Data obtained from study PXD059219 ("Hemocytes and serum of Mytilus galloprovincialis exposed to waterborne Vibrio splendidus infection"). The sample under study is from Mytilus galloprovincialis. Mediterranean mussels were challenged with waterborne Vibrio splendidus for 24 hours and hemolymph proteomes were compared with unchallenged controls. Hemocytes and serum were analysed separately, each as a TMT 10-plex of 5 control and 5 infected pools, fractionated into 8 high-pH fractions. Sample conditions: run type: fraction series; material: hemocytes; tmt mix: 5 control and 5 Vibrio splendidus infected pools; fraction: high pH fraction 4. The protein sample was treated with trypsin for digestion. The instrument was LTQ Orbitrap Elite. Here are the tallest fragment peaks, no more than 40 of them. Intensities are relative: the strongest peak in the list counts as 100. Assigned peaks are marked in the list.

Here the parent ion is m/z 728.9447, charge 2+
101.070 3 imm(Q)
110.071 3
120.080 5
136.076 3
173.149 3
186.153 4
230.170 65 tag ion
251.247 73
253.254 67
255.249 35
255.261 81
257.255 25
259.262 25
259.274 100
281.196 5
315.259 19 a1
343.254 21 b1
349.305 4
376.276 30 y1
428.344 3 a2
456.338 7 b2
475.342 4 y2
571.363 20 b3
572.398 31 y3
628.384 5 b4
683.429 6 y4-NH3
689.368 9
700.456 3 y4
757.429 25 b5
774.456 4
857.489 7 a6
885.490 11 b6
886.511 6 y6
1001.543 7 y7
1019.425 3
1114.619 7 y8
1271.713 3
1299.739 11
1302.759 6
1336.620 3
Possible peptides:
1) (+229.16)-LIDGEQPVK(+229.16): 99%
Modified residues: a TMT 6/10/11-plex tag on the N-terminus and a TMT 6/10/11-plex tag on K9 | Elemental formula: C60[13C]8H115N13[15N]2O19 | Theoretical neutral mass: 1455.8703 Da | Explained intensity: 37% | Bond coverage: 8 of 8 | Protein match: Coatomer subunit delta (MGAL_10B042941, A0A8B6E248) | Position in protein: 508-516 | Protein's organism: Mytilus galloprovincialis | Observed mass: 1455.875 Da